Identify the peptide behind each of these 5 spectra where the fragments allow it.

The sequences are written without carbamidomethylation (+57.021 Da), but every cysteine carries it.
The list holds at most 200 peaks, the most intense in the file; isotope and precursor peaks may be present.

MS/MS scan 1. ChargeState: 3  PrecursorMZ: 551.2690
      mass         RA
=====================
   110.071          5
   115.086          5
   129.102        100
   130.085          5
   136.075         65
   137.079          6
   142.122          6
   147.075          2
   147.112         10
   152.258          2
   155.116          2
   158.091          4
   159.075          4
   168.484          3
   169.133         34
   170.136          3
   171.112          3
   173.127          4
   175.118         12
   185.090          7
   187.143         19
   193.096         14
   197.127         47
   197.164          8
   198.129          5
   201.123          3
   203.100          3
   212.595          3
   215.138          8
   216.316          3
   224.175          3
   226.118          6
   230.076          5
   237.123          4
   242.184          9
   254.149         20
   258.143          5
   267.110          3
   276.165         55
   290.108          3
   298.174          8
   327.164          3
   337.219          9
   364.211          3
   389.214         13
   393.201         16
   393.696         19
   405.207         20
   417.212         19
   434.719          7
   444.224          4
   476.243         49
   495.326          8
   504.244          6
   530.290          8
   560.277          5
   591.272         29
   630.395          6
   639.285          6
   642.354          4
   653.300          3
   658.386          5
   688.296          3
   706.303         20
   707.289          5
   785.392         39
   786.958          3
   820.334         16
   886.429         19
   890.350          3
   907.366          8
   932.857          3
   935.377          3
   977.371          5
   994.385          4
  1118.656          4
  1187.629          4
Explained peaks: nothing assigned
Sequence: no peptide assigned
Observed mass: 1650.785 Da

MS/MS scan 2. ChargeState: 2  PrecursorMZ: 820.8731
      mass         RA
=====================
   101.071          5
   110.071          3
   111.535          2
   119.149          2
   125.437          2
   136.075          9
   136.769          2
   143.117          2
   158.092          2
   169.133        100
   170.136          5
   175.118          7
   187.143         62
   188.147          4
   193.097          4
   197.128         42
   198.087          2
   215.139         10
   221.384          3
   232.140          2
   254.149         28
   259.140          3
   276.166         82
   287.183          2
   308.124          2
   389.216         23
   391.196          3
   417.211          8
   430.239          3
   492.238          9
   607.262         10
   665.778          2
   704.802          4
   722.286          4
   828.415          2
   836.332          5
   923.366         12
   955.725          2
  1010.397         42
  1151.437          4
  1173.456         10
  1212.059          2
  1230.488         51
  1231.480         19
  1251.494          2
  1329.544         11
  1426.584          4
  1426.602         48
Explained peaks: nothing assigned
Sequence: unassigned
Observed mass: 1639.732 Da

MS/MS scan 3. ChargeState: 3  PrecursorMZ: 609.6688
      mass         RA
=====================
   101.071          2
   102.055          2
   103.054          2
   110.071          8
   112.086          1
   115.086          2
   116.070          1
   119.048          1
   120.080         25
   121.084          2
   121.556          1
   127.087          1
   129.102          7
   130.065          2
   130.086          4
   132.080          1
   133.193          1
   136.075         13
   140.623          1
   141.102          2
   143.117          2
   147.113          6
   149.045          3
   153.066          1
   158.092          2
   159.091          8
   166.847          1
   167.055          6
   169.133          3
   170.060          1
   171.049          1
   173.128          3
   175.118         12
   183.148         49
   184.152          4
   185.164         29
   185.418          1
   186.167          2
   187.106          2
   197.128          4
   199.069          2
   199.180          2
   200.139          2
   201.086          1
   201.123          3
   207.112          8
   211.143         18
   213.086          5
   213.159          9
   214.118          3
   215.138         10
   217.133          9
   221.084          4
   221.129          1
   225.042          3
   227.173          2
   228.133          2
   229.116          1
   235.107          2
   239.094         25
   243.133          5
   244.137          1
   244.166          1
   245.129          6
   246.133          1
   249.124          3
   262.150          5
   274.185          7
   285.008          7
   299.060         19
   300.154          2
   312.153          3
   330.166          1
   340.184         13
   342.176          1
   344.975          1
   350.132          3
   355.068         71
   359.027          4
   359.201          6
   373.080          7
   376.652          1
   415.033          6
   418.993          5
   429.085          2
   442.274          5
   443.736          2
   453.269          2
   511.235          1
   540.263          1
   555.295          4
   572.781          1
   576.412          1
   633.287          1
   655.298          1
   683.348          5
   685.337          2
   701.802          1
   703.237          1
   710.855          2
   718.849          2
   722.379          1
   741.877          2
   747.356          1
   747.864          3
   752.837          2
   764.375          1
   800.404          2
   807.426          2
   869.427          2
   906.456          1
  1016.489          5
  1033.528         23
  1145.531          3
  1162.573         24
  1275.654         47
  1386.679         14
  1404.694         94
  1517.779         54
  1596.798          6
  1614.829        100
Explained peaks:
- 175.118: y1 +R
- 262.150: y2 +S
- 359.201: y3 +P
- 443.736: y7^2
- 1033.528: y8 +F
- 1162.573: y9 +E
- 1404.694: y11 +E[Methyl]V
- 1517.779: y12 +L
- 1614.829: y13 +P
- 213.159: b2 +IV
- 158.092: y1-NH3
- 342.176: y3-NH3
- 555.295: y5-NH3
- 869.427: y7-NH3
- 572.781: y9-H2O^2
- 1386.679: y11-H2O
- 185.164: a2
- 169.133: int. VP-CO
- 183.148: int. PL-CO
- 197.128: int. VP
- 201.123: int. VE-CO
- 211.143: int. PL
- 215.138: int. E[Methyl]V-CO
- 229.116: int. VE
- 243.133: int. E[Methyl]V
- 453.269: int. VPLE[Methyl]
- 101.071: imm. Q
- 102.055: imm. E
- 112.086: imm. R-NH3
- 120.080: imm. F
- 159.091: imm. W
- 121.084: imm. F iso1
- 184.152: int. PL-CO iso1
- 186.167: a2 iso1
- 244.137: int. E[Methyl]V iso1
Sequence: IVPLE[Methyl]VEFWQGRPSR, likely, 70%; else IVPLEVE[Methyl]FWQGRPSR, long shot, 10%
Observed mass: 1825.985 Da

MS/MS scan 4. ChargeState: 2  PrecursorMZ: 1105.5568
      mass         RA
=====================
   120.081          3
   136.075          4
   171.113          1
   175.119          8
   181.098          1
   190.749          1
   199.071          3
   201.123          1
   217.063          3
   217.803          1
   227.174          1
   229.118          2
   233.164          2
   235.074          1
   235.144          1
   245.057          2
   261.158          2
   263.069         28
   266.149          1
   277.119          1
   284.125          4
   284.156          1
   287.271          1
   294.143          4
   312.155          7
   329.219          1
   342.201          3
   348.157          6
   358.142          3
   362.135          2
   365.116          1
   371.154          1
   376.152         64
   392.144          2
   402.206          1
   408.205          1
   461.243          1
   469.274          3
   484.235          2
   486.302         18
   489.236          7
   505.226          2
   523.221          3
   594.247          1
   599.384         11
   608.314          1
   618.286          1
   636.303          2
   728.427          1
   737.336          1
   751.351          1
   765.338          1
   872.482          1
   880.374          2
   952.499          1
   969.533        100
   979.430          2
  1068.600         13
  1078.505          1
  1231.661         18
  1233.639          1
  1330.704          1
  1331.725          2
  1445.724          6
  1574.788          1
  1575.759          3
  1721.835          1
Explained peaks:
- 175.119: y1 +R
- 486.302: y4 +PTL
- 728.427: y6 +E[Methyl]V
- 872.482: y8 +GS
- 969.533: y9 +P
- 1068.600: y10 +V
- 1231.661: y11 +Y
- 1574.788: y14 +EDV
- 263.069: b2 +M[Oxidation]D
- 376.152: b3 +I
- 489.236: b4 +L
- 636.303: b5 +F
- 765.338: b6 +E
- 880.374: b7 +D
- 469.274: y4-NH3
- 952.499: y9-NH3
- 199.071: b2-CH4SO
- 245.057: b2-H2O
- 312.155: b3-CH4SO
- 358.142: b3-H2O
- 1078.505: b9-CH4SO
- 235.074: a2
- 348.157: a3
- 461.243: a4
- 201.123: int. DI-CO
- 227.174: int. IL
- 229.118: int. DI
- 233.164: int. LF-CO
- 261.158: int. LF
- 277.119: int. FE
- 342.201: int. DIL
- 392.144: int. FED
- 484.235: int. PGSE[Methyl]V
- 505.226: int. LFED
- 120.081: imm. F
- 136.075: imm. Y
Sequence: M[Oxidation]DILFEDVYVPGSE[Methyl]VPTLR, long shot, 35%
Observed mass: 2209.099 Da

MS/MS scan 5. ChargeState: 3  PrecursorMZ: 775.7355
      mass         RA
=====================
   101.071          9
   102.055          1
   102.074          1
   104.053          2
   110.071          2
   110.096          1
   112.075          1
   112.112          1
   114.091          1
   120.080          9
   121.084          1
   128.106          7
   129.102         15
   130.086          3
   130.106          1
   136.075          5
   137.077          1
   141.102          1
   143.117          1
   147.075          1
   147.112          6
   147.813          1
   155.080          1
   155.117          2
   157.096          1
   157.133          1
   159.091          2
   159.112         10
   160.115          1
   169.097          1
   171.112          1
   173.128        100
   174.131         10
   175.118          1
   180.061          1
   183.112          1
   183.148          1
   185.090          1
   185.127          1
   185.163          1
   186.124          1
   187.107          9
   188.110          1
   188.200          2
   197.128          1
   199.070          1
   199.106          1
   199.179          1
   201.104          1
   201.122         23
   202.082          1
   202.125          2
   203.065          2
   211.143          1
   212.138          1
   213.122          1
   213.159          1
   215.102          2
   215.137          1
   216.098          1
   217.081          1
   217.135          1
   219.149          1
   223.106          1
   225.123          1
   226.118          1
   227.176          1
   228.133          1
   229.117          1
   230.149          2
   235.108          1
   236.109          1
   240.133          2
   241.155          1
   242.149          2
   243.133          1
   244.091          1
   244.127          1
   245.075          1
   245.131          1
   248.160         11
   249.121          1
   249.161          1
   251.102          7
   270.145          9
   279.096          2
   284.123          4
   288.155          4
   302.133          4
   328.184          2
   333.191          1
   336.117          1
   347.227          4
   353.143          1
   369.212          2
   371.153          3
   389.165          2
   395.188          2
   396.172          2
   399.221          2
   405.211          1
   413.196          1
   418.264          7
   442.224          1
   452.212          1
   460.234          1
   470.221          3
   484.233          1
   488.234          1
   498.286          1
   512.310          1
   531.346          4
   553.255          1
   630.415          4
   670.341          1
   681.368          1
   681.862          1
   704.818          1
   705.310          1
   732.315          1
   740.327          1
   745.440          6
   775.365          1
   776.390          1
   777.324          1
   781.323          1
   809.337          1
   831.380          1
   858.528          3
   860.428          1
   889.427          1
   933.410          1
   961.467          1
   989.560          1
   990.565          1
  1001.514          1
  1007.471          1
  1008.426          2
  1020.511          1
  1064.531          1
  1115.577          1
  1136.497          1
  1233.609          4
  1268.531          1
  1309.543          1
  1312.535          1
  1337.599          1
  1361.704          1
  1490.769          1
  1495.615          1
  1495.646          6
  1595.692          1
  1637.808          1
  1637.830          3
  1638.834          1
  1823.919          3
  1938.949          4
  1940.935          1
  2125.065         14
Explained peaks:
- 147.112: y1 +K
- 248.160: y2 +T
- 347.227: y3 +V
- 418.264: y4 +A
- 531.346: y5 +I
- 630.415: y6 +V
- 745.440: y7 +D
- 858.528: y8 +I
- 201.122: b2 +TV
- 129.102: y1-H2O
- 130.086: y1-NH3
- 230.149: y2-H2O
- 183.112: b2-H2O
- 173.128: a2
- 143.117: int. VA-CO
- 157.133: int. IA-CO
- 159.112: int. SV-CO
- 169.097: int. SV-H2O
- 171.112: int. VA
- 185.127: int. IA
- 185.163: int. VI-CO
- 187.107: int. SV
- 203.065: int. DS
- 213.159: int. VI
- 215.102: int. VD
- 216.098: int. NE-CO
- 229.117: int. ID
- 244.091: int. NE
- 284.123: int. VDS-H2O
- 302.133: int. VDS
- 328.184: int. IDV
- 399.221: int. DVIA
- 101.071: imm. Q
- 102.055: imm. E
- 104.053: imm. M
- 120.080: imm. F
- 102.074: imm. Q iso1
- 121.084: imm. F iso1
- 130.106: y1-H2O iso1
- 160.115: int. SV-CO iso1
- 174.131: a2 iso1
- 188.110: int. SV iso1
- 202.125: b2 iso1
- 249.161: y2 iso1
Sequence: TVAVDSVFEQNEM[Oxidation]IDVIAVTK as its M+1 isotope, very likely, 85%
Observed mass: 2324.185 Da (M+1 peak)

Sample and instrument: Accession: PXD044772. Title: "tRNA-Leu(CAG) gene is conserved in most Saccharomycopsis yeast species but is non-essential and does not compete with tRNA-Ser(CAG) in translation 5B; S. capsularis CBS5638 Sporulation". The sample comes from Saccharomycopsis capsularis. Enzyme: trypsin. The instrument used was Q Exactive. Charge deconvolution was applied to those fragments whose charge was readable.